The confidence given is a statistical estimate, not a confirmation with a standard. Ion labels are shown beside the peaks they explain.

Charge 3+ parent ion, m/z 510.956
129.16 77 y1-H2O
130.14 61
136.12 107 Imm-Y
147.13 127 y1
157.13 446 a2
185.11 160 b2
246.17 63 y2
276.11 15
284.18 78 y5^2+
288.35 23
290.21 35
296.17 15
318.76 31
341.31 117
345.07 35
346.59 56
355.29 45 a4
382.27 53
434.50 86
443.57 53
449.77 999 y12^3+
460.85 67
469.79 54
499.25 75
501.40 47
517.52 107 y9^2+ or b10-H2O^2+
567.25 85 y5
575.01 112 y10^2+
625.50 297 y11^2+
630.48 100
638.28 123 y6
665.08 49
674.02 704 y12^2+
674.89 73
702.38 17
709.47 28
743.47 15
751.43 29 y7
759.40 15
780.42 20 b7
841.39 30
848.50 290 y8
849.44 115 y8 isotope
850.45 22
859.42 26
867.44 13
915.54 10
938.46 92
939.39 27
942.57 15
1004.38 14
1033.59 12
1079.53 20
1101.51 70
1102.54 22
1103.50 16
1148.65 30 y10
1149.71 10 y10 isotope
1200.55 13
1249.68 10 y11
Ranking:
  ALPTDK(+57.02)PLASAYVK	70%
  ALPTD(+57.02)KPLASAYVK	5%

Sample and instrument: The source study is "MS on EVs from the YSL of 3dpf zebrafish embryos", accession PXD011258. Species sampled: Danio rerio. Experimental condition: material: extracellular vesicles. The enzyme used for digestion was trypsin. Run on LTQ Orbitrap, fragmented with HCD. The fragment scans are low resolution (about ±0.5 m/z).